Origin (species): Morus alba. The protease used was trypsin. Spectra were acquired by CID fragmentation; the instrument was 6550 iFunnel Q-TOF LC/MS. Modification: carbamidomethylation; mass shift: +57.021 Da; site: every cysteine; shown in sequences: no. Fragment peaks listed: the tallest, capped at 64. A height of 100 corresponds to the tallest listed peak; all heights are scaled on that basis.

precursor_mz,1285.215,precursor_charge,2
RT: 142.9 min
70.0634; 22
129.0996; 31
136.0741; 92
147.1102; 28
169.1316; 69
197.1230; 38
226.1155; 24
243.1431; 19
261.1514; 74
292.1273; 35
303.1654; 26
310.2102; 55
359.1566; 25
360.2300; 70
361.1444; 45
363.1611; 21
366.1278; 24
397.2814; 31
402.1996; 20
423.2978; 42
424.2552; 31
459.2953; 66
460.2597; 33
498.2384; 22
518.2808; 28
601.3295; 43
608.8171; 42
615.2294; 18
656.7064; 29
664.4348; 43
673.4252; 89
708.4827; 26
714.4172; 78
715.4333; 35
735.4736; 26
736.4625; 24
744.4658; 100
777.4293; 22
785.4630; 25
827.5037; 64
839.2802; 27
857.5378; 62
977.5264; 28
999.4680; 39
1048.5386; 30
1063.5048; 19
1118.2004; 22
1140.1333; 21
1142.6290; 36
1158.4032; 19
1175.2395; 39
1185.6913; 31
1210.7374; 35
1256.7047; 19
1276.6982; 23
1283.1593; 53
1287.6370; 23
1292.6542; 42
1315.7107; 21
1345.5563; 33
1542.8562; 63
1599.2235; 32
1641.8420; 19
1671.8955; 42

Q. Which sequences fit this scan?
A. GAYPVLIIAEDIEQEALATLVVNK
Match confidence: 99%

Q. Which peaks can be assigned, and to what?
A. 147.1102 [y1] | 261.1514 [y2] | 360.2300 [y3] | 459.2953 [y4] | 673.4252 [y6] | 744.4658 [y7] | 857.5378 [y8] | 1185.6913 [y11] | 1542.8562 [y14] | 1671.8955 [y15] | 1256.7047 [y23(2+)] | 292.1273 [b3] | 601.3295 [b6] | 714.4172 [b7] | 827.5037 [b8] | 1142.6290 [b11] | 1641.8420 [b15] | 1276.6982 [parent-17(2+)] | 423.2978 [int(PVLI)] | 70.0634 [imm. P] | 136.0741 [imm. Y]

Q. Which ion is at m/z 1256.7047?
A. Ion: y23(2+). m/z: 1256.7047. Corresponds to the last 23 residues (AYPVLIIAEDIEQEALATLVVNK), charge 2+.

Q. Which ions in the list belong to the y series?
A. y1, y2, y3, y4, y6, y7, y8, y11, y14, y15 and y23.

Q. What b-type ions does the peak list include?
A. b3, b6, b7, b8, b11 and b15.

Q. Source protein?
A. Chaperonin 60 subunit beta 2 (L484_005071, W9RVQ7, Morus notabilis), residues 300 to 323.